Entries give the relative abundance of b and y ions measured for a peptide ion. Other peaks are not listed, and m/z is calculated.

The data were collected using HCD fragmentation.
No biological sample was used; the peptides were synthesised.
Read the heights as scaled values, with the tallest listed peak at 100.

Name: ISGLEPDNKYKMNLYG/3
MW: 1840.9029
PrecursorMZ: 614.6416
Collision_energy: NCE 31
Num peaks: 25
201.1234 61 b2
239.1026 39 y2
258.1448 63 b3
352.1867 3 y3
371.2289 4 b4
466.2296 3 y4
500.2715 9 b5
508.7653 1 y8^2
565.7868 9 y9^2
597.2701 4 y5
623.3002 5 y10^2
671.8267 79 y11^2
688.8476 6 b12^2
725.3651 9 y6
736.3480 13 y12^2
745.8690 14 b13^2
792.8900 4 y13^2
802.4111 4 b14^2
821.4007 60 y14^2
864.9167 100 y15^2
888.4284 14 y7
1016.5234 2 y8
1130.5663 6 y9
1245.5933 4 y10
1342.6460 25 y11

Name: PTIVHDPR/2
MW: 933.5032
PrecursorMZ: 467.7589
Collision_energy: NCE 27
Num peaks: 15
175.1190 6 y1
199.1077 5 b2
262.6324 1 y4^2
272.1717 100 y2
312.1918 6 b3
368.7086 1 y6^2
387.1987 1 y3
411.2602 5 b4
419.2325 1 y7^2
524.2576 5 y4
548.3191 3 b5
623.3260 6 y5
663.3461 44 b6
736.4100 5 y6
837.4577 3 y7

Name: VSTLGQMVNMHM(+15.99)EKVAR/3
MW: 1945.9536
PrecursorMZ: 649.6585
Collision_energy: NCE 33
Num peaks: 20
175.1190 52 y1
187.1077 48 b2
246.1561 9 y2
288.1554 12 b3
345.2245 25 y3
443.7318 16 y7^2
473.3195 15 y4
509.2520 13 y8^2
566.2735 12 y9^2
615.8077 34 y10^2
681.3279 52 y11^2
745.3572 12 y12^2
749.3975 15 y6
773.8680 100 y13^2
830.4100 17 y14^2
880.9338 30 y15^2
886.4564 41 y7
924.4499 12 y16^2
1017.4968 13 y8
1131.5398 36 y9

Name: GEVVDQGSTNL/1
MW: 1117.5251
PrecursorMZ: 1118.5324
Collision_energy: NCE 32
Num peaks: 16
187.0713 39 b2
246.1448 10 y2
286.1397 100 b3
347.1925 9 y3
385.2082 24 b4
434.2245 2 y4
491.2460 4 y5
500.2351 17 b5
619.3046 10 y6
628.2937 12 b6
685.3151 14 b7
734.3315 4 y7
772.3472 4 b8
833.4000 1 y8
873.3948 2 b9
987.4378 1 b10